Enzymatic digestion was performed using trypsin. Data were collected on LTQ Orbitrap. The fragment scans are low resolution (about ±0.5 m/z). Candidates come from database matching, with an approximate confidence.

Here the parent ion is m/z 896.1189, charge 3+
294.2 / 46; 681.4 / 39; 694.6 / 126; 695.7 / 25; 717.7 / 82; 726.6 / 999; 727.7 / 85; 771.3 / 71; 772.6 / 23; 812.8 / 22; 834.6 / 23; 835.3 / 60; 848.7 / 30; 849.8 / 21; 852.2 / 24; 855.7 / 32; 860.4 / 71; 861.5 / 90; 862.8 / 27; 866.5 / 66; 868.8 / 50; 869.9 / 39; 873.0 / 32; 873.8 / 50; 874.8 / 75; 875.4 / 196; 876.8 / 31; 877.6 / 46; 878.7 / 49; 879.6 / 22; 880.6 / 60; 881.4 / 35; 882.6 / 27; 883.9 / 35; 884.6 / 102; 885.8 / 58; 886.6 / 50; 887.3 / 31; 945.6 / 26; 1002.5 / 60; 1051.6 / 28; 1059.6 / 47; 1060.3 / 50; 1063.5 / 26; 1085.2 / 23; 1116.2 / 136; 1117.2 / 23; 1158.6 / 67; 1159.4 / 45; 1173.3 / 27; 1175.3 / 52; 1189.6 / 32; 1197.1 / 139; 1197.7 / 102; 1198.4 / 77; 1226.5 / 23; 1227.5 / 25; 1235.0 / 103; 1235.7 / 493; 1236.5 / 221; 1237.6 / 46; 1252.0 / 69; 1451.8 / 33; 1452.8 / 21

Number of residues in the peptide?
25 residues.

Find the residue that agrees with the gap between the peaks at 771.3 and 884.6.
The distance between the peaks is 113.3, which fits the residue mass of leucine or isoleucine (L/I), 113.1.

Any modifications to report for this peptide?
Yes, the peptide carries oxidation on M24.

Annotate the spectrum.
294.2 → y2 +M(ox)K
771.3 → y7
884.6 → y8 +L
1451.8 → y13
726.6 → y13^2
945.6 → y17^2
1059.6 → y19^2 +DI
1116.2 → y20^2 +L
1063.5 → b10
1235.7 → b12 +GD
1197.1 → b23^2
866.5 → y8-H2O
717.7 → y13-H2O^2
885.8 → y8 isotope
1236.5 → b12 isotope
1452.8 → y13 isotope

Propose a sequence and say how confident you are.
ALSAILDIEHGDPKENVLGSAFDM(ox)K
Reliability: 99%

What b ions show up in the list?
b10, b12 and b23.

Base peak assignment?
The peak at m/z 726.6 is y13^2: the last 13 residues (PKENVLGSAFDMK), charge 2+.